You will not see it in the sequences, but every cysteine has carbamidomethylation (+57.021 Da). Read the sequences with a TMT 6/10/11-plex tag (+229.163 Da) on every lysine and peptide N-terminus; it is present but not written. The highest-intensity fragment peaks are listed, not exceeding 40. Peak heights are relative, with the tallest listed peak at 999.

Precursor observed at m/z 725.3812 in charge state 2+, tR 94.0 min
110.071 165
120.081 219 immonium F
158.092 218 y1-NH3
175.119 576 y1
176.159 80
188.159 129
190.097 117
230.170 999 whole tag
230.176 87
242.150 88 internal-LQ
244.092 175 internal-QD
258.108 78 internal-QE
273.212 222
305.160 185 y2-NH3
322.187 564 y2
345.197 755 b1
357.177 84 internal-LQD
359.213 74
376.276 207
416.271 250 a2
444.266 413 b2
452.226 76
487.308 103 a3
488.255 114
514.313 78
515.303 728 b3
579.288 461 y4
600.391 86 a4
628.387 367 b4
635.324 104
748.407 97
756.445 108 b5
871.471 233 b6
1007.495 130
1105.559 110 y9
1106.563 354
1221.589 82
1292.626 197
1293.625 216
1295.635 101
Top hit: DVALQDQEFR
Estimated confidence: 0.99
Elemental formula: C60[13C]4H101N16[15N]O21; Precursor mass error: +1.1 ppm; Intensity explained: 72%; Bond coverage: 8 of 9; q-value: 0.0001; Stretches of unproven order: Q7-E8

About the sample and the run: The biological material was derived from Sus scrofa domesticus. Sample conditions: material: lung tissue; tmt mix: control and hydrogen sulfide inhalation lung samples; fraction: fraction 4. The proteins underwent trypsin digestion. MS2 spectra: HCD, acquired on Orbitrap Fusion Lumos.